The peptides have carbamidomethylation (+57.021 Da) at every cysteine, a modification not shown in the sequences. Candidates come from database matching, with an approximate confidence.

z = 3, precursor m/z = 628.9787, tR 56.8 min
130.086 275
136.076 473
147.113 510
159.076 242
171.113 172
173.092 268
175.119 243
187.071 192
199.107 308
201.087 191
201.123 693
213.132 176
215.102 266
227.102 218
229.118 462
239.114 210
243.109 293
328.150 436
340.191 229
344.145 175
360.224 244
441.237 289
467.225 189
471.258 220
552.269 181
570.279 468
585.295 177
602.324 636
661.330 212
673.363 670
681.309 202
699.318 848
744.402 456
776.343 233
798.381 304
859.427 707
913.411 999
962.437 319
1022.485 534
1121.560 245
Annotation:
130.086,y1-NH3+
147.113,y1+
159.076,int. DA-CO
171.113,a2+
187.071,int. DA
199.107,b2+
201.123,int. EV-CO
215.102,int. VD
227.102,int. PE
229.118,int. EV
243.109,int. NQ
328.150,b3+
344.145,int. EVD
360.224,y3+
441.237,b4+
471.258,y4-NH3+
552.269,b5-H2O+
570.279,b5+
585.295,y5-NH3+
602.324,y5+
673.363,y6+
681.309,b6-H2O+
699.318,b6+
744.402,y7+
798.381,b7+
859.427,y8+
913.411,b8+
What it could be:
1. TPELEEVDIDAANQNVK - near certain, 98%
Mods: none | Elemental formula: C79H129N21O32 | Theoretical neutral mass: 1883.9113 Da | Explained intensity: 75% | Backbone bonds with an ion: 13 of 16

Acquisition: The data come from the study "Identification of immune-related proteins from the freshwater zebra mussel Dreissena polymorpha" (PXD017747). The sample was prepared from Dreissena polymorpha. Digestion: trypsin. Spectrometer: Q Exactive HF.